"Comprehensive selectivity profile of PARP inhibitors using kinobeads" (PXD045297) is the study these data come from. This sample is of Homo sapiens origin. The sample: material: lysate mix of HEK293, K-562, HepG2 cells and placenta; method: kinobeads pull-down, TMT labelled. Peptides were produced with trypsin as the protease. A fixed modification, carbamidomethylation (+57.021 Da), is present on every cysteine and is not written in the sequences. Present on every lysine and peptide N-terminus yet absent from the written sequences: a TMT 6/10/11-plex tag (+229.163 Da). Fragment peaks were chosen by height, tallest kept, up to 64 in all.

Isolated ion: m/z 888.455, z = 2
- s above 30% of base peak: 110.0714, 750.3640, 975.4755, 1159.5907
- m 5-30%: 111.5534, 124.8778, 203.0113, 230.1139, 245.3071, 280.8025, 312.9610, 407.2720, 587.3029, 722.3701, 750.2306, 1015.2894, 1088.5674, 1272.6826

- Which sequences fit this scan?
  DQNYPGAIAIHHPN
Estimated confidence: very high, 99%

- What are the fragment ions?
  imm. H (110.0714); b7 (975.4755); b4 (750.3640); b9 (1159.5907); b3 (587.3029); y2 (230.1139); a4 (722.3701); b10 (1272.6826); b8 (1088.5674)